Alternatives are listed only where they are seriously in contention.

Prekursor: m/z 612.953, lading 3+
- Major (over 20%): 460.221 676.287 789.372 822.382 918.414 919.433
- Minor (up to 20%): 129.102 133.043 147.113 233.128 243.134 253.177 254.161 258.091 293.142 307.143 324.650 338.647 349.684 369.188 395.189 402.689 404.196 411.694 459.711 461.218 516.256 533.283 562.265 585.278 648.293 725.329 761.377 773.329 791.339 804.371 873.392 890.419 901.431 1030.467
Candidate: EAQKGTSSELAGMADDAR
How sure: low
Other possibilities: nothing close
Explained peaks: 243.134 int EL; 395.189 b8 2+; 459.711 b9 2+; 460.221 y9 2+; 516.256 b10 2+; 761.377 a8; 789.372 b8; 890.419 a9; 918.414 b9; 919.433 y9; 1030.467 y10-H2O

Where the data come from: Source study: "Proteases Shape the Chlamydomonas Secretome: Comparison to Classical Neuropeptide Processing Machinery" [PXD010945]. The sample is from Chlamydomonas reinhardtii. Sample details: material: soluble secretome of mating gametes; extract: SDS-PAGE gel slice, tryptic digest. Digestion: trypsin. MS instrument: Orbitrap Fusion.